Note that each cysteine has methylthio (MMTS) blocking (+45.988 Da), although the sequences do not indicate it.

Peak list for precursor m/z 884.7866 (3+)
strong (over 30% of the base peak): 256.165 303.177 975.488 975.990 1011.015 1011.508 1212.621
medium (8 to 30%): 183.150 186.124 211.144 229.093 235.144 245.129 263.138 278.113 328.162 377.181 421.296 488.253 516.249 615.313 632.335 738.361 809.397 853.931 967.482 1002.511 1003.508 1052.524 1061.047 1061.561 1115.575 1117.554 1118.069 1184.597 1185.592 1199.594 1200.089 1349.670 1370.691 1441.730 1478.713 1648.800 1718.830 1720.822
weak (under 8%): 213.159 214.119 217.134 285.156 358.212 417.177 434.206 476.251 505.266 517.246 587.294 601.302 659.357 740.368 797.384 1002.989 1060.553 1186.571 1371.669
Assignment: GVVYNVAPFLNEHPGGEEVLLDQR
Conf.: 90%
Other contenders: nothing close
PTMs: none | Molecular formula: C119H182N32O37 | Theoretical neutral mass: 2651.3344 Da | Precursor mass error: +1.4 ppm | Bonds covered: 11 of 23 | Source protein: Cytochrome b5 (LOC103524575, A0A3Q0IM82) | Location: 25-48 | Protein's organism: Diaphorina citri | Residues the ladder does not order: G1-V3, P8-N11, G15-L21, Q23-R24
Fragment assignments: y2 +QR at 303.177, y10 at 1115.575, y11 +P at 1212.621, y12 +H at 1349.670, y13 +E at 1478.713, y17^2+ at 975.488, y18^2+ +A at 1011.015, y19^2+ +V at 1060.553, y20^2+ +N at 1117.554, b3 +GVV at 256.165, b6 +YNV at 632.335, b21^2+ at 1118.069, y18-NH3^2+ at 1002.511, b5-NH3 at 516.249, b6-NH3 at 615.313, b20-H2O^2+ at 1052.524, int(NVA) at 285.156, int(PFL) at 358.212, int(VYN) at 377.181, int(VVYN) at 476.251, int(PFLNEH) at 738.361, y17^2+ isotope at 975.990, y19^2+ isotope at 1061.047

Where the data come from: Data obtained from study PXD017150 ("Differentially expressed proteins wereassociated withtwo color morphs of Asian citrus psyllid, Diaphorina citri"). The sample analysed here came from Diaphorina citri. Protease used: trypsin. Run on Q Exactive.